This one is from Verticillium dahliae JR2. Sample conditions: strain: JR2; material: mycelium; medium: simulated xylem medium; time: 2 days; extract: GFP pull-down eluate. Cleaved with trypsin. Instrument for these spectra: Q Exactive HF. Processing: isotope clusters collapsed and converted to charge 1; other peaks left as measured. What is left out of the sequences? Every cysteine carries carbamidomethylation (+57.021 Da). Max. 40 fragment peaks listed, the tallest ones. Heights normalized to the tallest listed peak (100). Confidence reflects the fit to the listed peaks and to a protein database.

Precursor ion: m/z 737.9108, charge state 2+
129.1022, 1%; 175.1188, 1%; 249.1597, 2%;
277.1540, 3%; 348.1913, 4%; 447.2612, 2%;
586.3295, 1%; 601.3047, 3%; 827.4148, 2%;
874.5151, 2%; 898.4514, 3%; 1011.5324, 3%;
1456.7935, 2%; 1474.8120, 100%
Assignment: LYAVIASRPGQSGR
Match probability: 90%
Modified residues: none
Chemical formula: C64H107N21O19
Monoisotopic mass: 1473.8052 Da
Error: +1.2 ppm
Bond coverage: 5 of 13
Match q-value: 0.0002
Order not shown by the fragments: L1-Y2, I5-R8, P9-G13
Identified fragments: 175.1188 [y1], 601.3047 [y6], 277.1540 [b2], 348.1913 [b3], 447.2612 [b4], 874.5151 [b8], 827.4148 [y8-NH3], 898.4514 [y9-NH3], 1011.5324 [y10-NH3], 249.1597 [a2], 1474.8120 [precursor]